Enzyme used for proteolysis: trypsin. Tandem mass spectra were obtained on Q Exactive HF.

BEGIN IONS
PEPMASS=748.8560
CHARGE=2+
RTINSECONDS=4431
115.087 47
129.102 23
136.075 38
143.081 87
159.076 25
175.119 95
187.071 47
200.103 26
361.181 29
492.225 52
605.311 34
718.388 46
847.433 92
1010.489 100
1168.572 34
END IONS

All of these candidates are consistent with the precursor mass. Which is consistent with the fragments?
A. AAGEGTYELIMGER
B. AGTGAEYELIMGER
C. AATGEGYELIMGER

Final answer: A, AAGEGTYELIMGER. Matched fragment ions of the b and y series: 10 for A, 7 for B and 8 for C.

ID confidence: firm, 99%
Explained peaks: y1 (175.12), y3 (361.18), y4 (492.23), y5 (605.31), y6 (718.39), y7 (847.43), y8 (1010.49), y10 (1168.57), b2 (143.08), b3 (200.10), a2 (115.09), internal GT (159.08), internal GE (187.07), imm(Y) (136.08)